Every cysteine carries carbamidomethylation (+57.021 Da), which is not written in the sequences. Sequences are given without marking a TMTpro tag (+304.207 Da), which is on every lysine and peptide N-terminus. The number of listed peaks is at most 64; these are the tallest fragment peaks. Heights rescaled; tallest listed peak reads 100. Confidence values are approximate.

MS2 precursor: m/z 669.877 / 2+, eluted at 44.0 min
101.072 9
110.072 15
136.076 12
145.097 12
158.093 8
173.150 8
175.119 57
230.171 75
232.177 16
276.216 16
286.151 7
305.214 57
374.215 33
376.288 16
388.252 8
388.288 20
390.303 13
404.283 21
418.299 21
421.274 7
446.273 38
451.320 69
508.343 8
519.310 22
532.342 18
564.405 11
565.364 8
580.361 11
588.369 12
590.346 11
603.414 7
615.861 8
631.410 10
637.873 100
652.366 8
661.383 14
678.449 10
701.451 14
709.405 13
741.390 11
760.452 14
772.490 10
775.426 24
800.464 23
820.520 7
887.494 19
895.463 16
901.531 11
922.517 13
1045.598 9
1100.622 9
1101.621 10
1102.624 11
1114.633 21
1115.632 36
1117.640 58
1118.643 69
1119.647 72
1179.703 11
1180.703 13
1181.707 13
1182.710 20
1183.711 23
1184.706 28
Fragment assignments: 175.12 = y1 +R, 374.22 = y3 +AQ, 800.46 = y7, 887.49 = y8 +S, 652.37 = b3 +M[Oxidation]SL, 158.09 = y1-NH3, 286.15 = y2-NH3, 588.37 = b3-CH4SO, 701.45 = b4-CH4SO, 772.49 = b5-CH4SO, 901.53 = b6-CH4SO, 1100.62 = b8-CH4SO, 637.87 = parent-CH4SO²⁺, 101.07 = Imm-Q, 305.21 = intact tag, 1101.62 = b8-CH4SO 13C, 1102.62 = b8-CH4SO 13C2
Peptide candidates: {"M[Oxidation]SLLAEAQR": "90%"}
PTMs: oxidation on M1
Chemical formula: C50[13C]7H100N14[15N]2O18S
Residues the ladder does not order: L4-E6, A7-Q8
Further peaks fit a co-eluting peptide: VDAANIK (2+), giving 451.32 = y1, 519.31 = b2, 564.41 = y2, 590.35 = b3, 661.38 = b4, 678.45 = y3, 775.43 = b5, 820.52 = y5

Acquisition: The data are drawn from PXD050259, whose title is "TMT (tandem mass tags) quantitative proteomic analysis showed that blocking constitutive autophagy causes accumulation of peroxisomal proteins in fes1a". The specimen is from Arabidopsis thaliana. Recorded for this sample: material: seedlings; medium: MS solid medium. Peptides were generated by digestion with trypsin. Acquired on Q Exactive HF with HCD.